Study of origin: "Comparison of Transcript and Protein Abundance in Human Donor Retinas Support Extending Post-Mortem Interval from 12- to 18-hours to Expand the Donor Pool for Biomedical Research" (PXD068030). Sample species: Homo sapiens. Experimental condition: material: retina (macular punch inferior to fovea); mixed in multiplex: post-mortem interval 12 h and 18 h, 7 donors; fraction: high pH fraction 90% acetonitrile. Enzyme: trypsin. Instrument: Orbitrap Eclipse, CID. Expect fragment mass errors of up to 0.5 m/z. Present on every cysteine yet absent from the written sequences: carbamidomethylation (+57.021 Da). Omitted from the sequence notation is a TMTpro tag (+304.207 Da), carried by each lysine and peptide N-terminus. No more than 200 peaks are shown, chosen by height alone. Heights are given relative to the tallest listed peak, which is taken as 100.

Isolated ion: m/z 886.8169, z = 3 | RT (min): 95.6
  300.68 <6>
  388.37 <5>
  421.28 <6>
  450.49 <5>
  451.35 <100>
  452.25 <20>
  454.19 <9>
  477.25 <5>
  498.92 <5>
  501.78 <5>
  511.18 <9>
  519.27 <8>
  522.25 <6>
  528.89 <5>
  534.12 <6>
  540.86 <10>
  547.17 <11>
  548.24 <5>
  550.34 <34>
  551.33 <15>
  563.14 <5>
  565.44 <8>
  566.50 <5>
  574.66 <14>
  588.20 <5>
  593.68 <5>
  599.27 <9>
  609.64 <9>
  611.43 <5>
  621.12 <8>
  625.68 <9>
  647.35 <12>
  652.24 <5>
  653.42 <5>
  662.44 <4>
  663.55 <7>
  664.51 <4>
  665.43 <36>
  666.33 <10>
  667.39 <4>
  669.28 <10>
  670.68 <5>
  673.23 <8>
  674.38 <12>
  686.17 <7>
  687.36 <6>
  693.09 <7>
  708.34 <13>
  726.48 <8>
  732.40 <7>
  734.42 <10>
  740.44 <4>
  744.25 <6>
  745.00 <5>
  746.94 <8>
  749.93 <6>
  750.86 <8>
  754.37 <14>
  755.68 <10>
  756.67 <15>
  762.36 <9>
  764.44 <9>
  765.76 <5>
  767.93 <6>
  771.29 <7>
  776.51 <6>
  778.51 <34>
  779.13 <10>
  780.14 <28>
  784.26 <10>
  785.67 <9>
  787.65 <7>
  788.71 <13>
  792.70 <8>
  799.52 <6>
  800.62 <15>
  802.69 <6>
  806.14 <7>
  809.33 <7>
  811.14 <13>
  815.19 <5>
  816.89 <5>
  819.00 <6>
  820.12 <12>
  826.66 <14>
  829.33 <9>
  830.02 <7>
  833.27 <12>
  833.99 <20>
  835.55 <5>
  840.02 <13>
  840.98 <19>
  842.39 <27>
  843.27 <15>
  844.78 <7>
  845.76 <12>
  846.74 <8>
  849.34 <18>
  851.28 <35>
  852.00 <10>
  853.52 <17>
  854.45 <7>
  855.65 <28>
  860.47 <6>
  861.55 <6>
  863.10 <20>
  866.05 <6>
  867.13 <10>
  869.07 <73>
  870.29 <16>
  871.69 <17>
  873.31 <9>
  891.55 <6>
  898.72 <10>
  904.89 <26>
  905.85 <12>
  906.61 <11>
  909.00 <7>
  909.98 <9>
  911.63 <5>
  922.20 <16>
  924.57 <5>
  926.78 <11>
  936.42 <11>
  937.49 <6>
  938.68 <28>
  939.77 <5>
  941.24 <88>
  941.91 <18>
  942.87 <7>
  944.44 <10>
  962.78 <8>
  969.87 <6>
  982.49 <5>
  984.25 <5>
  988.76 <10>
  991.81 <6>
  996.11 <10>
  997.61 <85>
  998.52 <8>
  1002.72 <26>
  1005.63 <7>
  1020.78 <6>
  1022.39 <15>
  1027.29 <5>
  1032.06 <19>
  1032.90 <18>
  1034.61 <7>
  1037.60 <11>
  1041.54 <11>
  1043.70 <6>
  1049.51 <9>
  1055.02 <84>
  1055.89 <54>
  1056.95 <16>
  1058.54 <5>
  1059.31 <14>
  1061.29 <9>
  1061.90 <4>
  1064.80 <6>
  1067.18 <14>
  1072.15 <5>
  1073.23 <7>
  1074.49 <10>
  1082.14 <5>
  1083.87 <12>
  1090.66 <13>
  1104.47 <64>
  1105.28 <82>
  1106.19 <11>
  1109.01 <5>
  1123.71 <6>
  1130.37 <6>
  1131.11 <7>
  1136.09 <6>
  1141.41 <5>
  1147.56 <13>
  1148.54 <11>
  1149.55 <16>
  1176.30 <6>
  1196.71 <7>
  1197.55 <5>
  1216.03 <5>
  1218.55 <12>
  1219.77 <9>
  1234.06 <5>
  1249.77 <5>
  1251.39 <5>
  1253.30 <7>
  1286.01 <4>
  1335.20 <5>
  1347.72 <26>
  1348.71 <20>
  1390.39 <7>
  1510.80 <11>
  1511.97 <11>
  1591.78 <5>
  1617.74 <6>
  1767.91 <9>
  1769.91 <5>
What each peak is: 451.35 (y_1); 452.25 (y_1 isotope); 519.27 (b_2); 550.34 (y_2); 551.33 (y_2 isotope); 665.43 (y_3); 666.33 (y_3 isotope); 674.38 (b_9++); 756.67 (y_10++); 778.51 (y_4); 820.12 (b_11++); 891.55 (y_5); 941.24 (y_13++ or b_13++); 997.61 (b_14++); 1020.78 (y_6); 1034.61 (b_6); 1055.02 (b_15++); 1104.47 (b_16++); 1147.56 (b_7); 1148.54 (b_7 isotope); 1347.72 (b_9); 1348.71 (b_9 isotope); 1510.80 (b_10); 1511.97 (b_10 isotope); 1767.91 (b_12)
Putative peptide: DVMQQQLAEYQELLDVK, probability 99%
Modified residues: only the fixed ones | Chemical formula: C105[13C]14H194N24[15N]4O37S | Calculated mass: 2657.4231 Da | Mass error: +2.2 ppm | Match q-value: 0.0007 | Protein match: Lamin-B2 (LMNB2, Q03252) | Residues: 365-381 | Neutral mass: 2657.429 Da